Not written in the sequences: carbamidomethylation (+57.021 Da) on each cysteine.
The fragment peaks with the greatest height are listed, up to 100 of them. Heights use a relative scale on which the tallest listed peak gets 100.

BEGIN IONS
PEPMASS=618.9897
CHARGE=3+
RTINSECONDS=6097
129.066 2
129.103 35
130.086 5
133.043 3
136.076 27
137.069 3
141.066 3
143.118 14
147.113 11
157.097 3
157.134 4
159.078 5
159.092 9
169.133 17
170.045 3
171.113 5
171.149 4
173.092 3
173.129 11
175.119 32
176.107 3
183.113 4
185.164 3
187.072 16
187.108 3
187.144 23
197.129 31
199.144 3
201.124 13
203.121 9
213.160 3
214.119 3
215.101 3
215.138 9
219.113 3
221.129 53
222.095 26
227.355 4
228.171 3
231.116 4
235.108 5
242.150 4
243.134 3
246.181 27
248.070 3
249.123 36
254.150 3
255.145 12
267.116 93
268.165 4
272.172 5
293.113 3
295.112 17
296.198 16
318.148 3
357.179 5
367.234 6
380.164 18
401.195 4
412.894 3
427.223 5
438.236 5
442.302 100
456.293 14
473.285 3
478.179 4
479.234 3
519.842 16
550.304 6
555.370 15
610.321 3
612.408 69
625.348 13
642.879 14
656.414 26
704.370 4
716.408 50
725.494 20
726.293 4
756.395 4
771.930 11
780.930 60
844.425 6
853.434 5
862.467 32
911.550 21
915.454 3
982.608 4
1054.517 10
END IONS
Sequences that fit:
  MYEFMDRLITVALPR	99%
Mods: none | Theoretical neutral mass: 1853.9532 Da | Error: -3.2 ppm | Bonds covered: 10 of 14 | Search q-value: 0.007 | Source protein: Large ribosomal subunit protein uL5 (rplE, Q1D763) | Species: Myxococcus xanthus
Peak labels:
175.119	y1
272.172	y2
456.293	y4
555.370	y5
656.414	y6
519.842	y9^2
642.879	y11^2
716.408	y12^2
780.930	y13^2
862.467	y14^2
295.112	b2
255.145	y2-NH3
771.930	y13-H2O^2
267.116	a2
136.076	immonium Y
Likely also present: TFMVSCFAGEIGIPVVK, charge 3, m/z 618.99; its peaks: y1 147.113, y2 246.181, b2 249.123, b3 380.164, y4 442.302, b4 479.234, y6 612.408, y7 725.494, b6 726.293

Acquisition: Taxon: Myxococcus xanthus DK 1622. The sample: strain: DK1622 derivative. Protein cleavage by trypsin. Instrument of acquisition: Q Exactive.